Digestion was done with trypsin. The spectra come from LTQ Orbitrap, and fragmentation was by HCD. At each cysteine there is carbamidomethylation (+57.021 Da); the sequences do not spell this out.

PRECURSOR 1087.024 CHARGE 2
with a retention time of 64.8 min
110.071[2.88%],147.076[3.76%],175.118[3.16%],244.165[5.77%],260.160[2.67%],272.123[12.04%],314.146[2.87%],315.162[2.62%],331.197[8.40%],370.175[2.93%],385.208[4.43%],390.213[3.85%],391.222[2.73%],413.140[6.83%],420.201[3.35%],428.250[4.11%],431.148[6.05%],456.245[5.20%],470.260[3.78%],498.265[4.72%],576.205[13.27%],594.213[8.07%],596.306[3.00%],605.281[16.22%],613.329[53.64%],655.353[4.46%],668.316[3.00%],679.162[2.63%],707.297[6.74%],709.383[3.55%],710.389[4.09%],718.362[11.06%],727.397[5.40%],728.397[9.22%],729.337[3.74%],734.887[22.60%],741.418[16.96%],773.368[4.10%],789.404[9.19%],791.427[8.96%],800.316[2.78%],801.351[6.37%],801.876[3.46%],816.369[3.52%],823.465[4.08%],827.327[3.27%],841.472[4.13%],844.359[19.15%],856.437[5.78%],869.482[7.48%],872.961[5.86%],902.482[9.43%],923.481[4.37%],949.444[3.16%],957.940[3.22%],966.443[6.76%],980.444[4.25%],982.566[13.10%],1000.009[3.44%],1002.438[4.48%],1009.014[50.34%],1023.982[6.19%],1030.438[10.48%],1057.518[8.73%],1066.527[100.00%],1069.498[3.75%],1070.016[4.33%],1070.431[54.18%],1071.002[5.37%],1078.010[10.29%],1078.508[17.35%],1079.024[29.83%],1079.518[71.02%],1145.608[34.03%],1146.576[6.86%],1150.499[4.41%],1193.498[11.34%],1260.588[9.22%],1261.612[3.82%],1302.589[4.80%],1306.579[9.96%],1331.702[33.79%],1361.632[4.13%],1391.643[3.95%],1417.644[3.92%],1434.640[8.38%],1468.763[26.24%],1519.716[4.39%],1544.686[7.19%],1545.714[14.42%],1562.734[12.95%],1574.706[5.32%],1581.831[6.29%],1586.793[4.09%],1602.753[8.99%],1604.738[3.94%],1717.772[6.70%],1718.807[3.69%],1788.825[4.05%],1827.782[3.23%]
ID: GDVLADGPSTDGGELALGQNMR - fairly high
PTMs: none
Molecular formula: C88H145N27O35S
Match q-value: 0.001
Stretches of unproven order: G1-V3, P8-S9, D11-E14, G18-Q19, N20-M21
Explained peaks: y1 (175.118), b3 (272.123), b4 (385.208), y3 (420.201), a5 (428.250), b5 (456.245), y5 (605.281), y6 (718.362), y15^2 (773.368), y7 (789.404), y16^2 (801.876), y8 (902.482), precursor-H2O^2 (1078.010), precursor-NH3^2 (1078.508), y12 (1260.588), y13 (1361.632), y15 (1545.714), y16 (1602.753), y17 (1717.772), y18 (1788.825)